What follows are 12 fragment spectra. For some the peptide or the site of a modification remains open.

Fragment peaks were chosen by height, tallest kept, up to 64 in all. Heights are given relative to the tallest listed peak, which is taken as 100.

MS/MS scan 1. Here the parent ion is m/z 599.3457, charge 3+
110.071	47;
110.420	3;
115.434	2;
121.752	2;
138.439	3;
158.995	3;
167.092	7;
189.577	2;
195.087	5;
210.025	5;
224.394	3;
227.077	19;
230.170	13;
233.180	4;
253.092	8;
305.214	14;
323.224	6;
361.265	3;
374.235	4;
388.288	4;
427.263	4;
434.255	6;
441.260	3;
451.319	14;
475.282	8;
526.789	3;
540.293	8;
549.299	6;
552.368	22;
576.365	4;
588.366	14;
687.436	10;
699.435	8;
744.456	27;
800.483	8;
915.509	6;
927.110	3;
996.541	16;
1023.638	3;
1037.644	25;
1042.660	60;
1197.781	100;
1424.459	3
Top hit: (tmtpro)-S(-h2o)TLVGHDTFTK(tmtpro)
Certainty: medium
Could also be: (tmtpro)-ST(-h2o)LVGHDTFTK(tmtpro) (very low)
Interpreted peaks under the best match:
110.071,imm H
305.214,intact tag
374.235,b1
441.260,b6^2
451.319,y1
475.282,b2
526.789,y6^2
540.293,b8-H2O^2
549.299,b8^2
552.368,y2
588.366,b3
687.436,b4
699.435,y3
744.456,b5
800.483,y4
915.509,y5
996.541,b7

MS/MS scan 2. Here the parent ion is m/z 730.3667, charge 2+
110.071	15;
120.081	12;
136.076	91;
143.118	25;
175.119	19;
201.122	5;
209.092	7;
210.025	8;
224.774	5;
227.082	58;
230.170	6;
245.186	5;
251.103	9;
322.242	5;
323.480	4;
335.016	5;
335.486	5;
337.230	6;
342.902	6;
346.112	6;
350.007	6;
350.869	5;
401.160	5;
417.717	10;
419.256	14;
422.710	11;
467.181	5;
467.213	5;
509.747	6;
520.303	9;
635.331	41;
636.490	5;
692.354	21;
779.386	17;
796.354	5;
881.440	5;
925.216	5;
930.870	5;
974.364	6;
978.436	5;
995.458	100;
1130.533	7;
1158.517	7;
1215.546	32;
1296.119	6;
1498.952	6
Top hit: (tmtpro)-NTDGSTDYGIL
Certainty: high
Chemical formula: C56[13C]7H99N13[15N]2O24
Theoretical neutral mass: 1458.7163 Da
Precursor error: +1.7 ppm
Bonds covered: 8 of 10
Interpreted peaks:
136.076,imm Y
245.186,y2
419.256,b1
520.303,b2
635.331,b3
692.354,b4
779.386,b5
978.436,b7-NH3
995.458,b7
1130.533,a8
1158.517,b8
1215.546,b9

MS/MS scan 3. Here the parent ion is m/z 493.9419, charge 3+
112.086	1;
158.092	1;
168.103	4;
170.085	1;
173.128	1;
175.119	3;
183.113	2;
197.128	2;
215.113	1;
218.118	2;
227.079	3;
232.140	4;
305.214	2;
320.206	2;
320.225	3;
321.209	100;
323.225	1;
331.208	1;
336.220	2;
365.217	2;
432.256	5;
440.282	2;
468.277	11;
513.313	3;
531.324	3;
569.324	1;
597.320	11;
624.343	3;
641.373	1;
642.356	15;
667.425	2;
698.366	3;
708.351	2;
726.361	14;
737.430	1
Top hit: unassigned

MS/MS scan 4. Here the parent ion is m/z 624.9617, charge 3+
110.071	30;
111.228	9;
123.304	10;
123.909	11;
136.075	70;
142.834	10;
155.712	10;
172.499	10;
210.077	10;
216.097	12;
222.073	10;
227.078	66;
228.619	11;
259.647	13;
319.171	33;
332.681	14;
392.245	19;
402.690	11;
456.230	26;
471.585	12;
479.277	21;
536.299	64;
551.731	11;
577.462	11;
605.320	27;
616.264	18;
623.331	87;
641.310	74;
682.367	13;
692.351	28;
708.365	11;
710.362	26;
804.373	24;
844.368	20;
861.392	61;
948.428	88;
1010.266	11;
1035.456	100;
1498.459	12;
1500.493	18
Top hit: (tmtpro)-SSGSSQSSGYGQHGSR
Certainty: high
Chemical formula: C68[13C]7H118N24[15N]2O30
Theoretical neutral mass: 1871.8683 Da
Precursor error: -2.7 ppm
Bonds covered: 12 of 15
Interpreted peaks:
110.071,imm H
136.075,imm Y
216.097,SQ internal
228.619,y4^2
319.171,y3
392.245,b1
402.690,y7^2
456.230,y4
479.277,b2
536.299,b3
605.320,b4-H2O
623.331,b4
641.310,y6
682.367,a5
692.351,b5-H2O
710.362,b5
804.373,y7
844.368,y8-NH3
861.392,y8
948.428,y9
1035.456,y10

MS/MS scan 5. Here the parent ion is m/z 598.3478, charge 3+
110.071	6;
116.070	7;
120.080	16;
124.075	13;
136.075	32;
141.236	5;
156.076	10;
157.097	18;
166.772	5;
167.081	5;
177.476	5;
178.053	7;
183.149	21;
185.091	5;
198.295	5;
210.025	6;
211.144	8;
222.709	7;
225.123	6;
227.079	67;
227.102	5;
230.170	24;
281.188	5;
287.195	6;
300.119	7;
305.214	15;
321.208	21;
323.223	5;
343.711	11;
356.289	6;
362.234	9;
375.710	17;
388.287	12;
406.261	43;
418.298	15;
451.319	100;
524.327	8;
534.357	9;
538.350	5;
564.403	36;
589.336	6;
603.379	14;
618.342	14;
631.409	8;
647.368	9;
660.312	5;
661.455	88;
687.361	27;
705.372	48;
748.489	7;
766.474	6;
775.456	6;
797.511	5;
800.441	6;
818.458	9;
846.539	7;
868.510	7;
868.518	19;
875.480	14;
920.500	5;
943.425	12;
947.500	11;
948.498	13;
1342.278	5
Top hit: (tmtpro)-TPDSLEPSPLK(tmtpro) with an M+1 precursor
Certainty: high
Chemical formula: C68[13C]14H136N14[15N]4O25
Theoretical neutral mass: 1791.0275 Da
Bonds covered: 9 of 10
Interpreted peaks:
157.097,PS-CO internal
167.081,PS-H2O internal
183.149,PL-CO internal
185.091,PS internal
211.144,PL internal
227.102,EP internal
300.119,PDS internal
305.214,intact tag
406.261,b1
451.319,y1
564.403,y2
618.342,b3
661.455,y3
687.361,b4-H2O
705.372,b4
748.489,y4
800.441,b5-H2O
818.458,b5
947.500,b6
948.498,b6 13C

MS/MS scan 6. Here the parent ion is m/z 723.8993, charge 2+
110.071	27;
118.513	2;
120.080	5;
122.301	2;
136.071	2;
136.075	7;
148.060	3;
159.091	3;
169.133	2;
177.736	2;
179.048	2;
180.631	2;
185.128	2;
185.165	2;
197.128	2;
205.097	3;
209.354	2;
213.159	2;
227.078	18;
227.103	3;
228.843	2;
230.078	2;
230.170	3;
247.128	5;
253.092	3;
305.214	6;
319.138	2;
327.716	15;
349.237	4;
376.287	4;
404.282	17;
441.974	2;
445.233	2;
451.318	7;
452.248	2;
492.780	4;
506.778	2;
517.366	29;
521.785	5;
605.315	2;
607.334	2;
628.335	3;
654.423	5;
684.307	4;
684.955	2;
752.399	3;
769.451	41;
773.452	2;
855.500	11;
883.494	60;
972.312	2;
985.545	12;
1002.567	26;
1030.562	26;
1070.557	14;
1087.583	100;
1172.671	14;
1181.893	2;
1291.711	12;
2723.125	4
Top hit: (tmtpro)-VIHDNFGIVE
Certainty: high
Chemical formula: C60[13C]7H104N14[15N]2O19
Theoretical neutral mass: 1445.7839 Da
Precursor error: +0.1 ppm
Bonds covered: 9 of 9
Interpreted peaks:
110.071,imm H
120.080,imm F
148.060,y1
185.165,IV-CO internal
205.097,FG internal
213.159,IV internal
230.078,DN internal
247.128,y2
253.092,HD internal
305.214,intact tag
319.138,NFG internal
376.287,a1
404.282,b1
506.778,b6-H2O^2
517.366,b2
654.423,b3
769.451,b4
855.500,a5
883.494,b5
1002.567,a6
1030.562,b6
1070.557,b7-NH3
1087.583,b7

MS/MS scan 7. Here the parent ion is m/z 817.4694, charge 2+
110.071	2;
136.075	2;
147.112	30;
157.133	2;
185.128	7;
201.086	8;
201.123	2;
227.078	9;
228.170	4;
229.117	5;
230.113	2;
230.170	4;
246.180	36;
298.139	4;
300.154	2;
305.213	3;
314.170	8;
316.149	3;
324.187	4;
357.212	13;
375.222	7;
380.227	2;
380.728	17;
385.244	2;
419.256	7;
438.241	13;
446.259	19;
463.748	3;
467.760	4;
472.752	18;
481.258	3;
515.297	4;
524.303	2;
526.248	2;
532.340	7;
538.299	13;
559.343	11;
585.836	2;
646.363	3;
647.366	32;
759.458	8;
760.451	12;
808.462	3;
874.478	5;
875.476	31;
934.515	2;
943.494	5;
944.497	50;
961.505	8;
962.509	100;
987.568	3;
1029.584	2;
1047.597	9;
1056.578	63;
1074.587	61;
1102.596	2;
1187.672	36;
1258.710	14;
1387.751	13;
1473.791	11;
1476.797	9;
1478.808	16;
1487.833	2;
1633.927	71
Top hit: no peptide assigned

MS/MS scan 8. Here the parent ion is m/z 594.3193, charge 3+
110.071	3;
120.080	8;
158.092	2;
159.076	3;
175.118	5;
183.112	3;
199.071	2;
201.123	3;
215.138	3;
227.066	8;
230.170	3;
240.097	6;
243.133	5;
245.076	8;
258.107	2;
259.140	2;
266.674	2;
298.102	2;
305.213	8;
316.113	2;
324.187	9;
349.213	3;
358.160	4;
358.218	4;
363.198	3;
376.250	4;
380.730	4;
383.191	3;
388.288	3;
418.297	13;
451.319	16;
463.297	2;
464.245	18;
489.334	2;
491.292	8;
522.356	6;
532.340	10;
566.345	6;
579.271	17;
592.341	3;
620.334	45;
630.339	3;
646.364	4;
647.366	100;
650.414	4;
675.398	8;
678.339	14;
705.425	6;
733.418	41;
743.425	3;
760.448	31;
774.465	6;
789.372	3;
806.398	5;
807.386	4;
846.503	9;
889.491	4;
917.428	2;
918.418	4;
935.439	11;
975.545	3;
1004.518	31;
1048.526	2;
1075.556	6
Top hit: (tmtpro)-WELLQ(deam)QVDTSTR
Certainty: fairly high
Chemical formula: C72[13C]7H126N18[15N]2O26
Theoretical neutral mass: 1779.9328 Da
Precursor error: +1.9 ppm
Bonds covered: 10 of 11
Interpreted peaks:
158.092,y1-NH3
175.118,y1
259.140,y2-NH3
305.213,intact tag
363.198,y3
463.297,a1
464.245,y4
491.292,b1
579.271,y5
592.341,a2
620.334,b2
678.339,y6
705.425,a3
733.418,b3
789.372,y7-NH3
806.398,y7
846.503,b4
917.428,y8-H2O
918.418,y8-NH3
935.439,y8
975.545,b5
1048.526,y9

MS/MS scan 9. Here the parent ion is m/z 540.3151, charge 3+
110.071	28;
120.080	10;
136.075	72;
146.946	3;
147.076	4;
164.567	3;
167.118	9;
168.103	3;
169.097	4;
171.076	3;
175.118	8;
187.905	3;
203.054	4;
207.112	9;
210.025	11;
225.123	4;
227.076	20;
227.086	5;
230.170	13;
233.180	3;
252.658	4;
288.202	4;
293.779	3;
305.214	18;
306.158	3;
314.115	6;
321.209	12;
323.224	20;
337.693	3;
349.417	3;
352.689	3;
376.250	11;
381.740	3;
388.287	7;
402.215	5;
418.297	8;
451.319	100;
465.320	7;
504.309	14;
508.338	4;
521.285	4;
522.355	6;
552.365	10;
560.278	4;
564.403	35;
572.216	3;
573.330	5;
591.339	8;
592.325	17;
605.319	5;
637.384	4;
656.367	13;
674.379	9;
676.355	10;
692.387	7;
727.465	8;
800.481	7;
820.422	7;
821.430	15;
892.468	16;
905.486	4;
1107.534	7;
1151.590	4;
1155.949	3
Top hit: (tmtpro)-AQSTEAYLK(tmtpro)
Certainty: high
Chemical formula: C60[13C]14H121N13[15N]4O22
Theoretical neutral mass: 1617.9223 Da
Precursor error: +0.7 ppm
Bonds covered: 8 of 8
Interpreted peaks:
136.075,imm Y
305.214,intact tag
376.250,b1
451.319,y1
504.309,b2
564.403,y2
573.330,b3-H2O
591.339,b3
674.379,b4-H2O
692.387,b4
727.465,y3
821.430,b5
892.468,b6
1151.590,b8-NH3

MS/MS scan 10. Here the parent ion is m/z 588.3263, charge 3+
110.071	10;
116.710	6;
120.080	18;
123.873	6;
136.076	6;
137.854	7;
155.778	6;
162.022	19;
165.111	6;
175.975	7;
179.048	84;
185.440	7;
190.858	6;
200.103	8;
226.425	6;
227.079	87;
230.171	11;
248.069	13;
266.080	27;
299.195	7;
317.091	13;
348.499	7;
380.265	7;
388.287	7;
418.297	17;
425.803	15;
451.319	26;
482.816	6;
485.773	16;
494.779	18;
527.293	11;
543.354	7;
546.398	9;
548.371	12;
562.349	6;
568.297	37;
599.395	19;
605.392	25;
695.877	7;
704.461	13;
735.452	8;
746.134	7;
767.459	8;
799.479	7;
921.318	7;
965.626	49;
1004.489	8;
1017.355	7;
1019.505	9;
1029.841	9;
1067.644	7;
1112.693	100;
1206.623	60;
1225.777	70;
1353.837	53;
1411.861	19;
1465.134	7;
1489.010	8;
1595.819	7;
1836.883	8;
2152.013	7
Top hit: (tmtpro)-IK(tmtpro)DFLQGSSC(cam)
Certainty: high
Chemical formula: C65[13C]14H129N15[15N]4O23S
Theoretical neutral mass: 1761.9581 Da
Precursor error: -0.6 ppm
Bonds covered: 8 of 9
Interpreted peaks:
120.080,imm F
179.048,y1
248.069,y2-H2O
266.080,y2
418.297,b1
425.803,b2^2
965.626,b3
1112.693,b4
1225.777,b5
1353.837,b6

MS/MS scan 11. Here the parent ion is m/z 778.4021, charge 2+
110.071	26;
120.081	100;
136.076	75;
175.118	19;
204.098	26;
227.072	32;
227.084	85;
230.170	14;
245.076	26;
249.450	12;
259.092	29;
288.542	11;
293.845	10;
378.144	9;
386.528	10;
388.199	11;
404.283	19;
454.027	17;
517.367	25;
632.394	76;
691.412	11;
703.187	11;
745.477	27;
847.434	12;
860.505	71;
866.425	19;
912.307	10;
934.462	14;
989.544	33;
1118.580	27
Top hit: (tmtpro)-VIDLDEEFSAN
Certainty: fairly high
Chemical formula: C62[13C]7H107N13[15N]2O25
Theoretical neutral mass: 1554.7738 Da
Precursor error: +10.2 ppm
Bonds covered: 8 of 10
Interpreted peaks:
120.081,imm F
204.098,y2
245.076,DE internal
259.092,EE internal
404.283,b1
517.367,b2
632.394,b3
745.477,b4
860.505,b5
989.544,b6
1118.580,b7

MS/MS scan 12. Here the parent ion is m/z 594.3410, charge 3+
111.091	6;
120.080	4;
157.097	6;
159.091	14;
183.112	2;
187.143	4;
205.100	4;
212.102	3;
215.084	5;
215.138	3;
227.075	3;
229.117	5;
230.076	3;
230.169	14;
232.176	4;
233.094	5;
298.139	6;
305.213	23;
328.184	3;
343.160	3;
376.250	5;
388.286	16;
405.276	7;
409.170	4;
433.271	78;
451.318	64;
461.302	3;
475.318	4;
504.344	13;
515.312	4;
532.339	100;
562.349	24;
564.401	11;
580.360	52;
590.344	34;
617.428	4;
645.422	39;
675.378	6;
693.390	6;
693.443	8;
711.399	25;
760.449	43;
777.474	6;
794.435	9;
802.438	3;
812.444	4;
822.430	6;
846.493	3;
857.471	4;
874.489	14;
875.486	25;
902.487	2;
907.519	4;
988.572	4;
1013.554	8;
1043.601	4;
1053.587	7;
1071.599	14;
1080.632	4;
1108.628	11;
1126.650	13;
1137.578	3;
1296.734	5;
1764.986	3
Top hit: (tmtpro)-QVLDNLT(-h2o)MEK(tmtpro)
Certainty: fairly high
Chemical formula: C66[13C]14H135N15[15N]4O23S
Theoretical neutral mass: 1780.0050 Da
Precursor error: -2.1 ppm
Bonds covered: 9 of 9
Interpreted peaks:
215.084,T(-h2o)M internal
229.117,LD internal
230.076,DN internal
305.213,intact tag
328.184,VLD internal
343.160,LDN internal
405.276,a1
433.271,b1
451.318,y1
504.344,a2
515.312,b2-NH3
532.339,b2
562.349,y2-H2O
580.360,y2
617.428,a3
645.422,b3
693.390,y3-H2O
711.399,y3
760.449,b4
794.435,y4
846.493,a5
857.471,b5-NH3
874.489,b5
907.519,y5
1053.587,b7-NH3

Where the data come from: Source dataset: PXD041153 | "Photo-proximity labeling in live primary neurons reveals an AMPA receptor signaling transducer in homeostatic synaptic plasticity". Material from Rattus norvegicus was analysed. The peptides result from digestion with trypsin. The peptides were measured on Orbitrap Exploris 480. These are deconvoluted peaks, so an ion of higher charge, the precursor included, can appear at its 1+ m/z.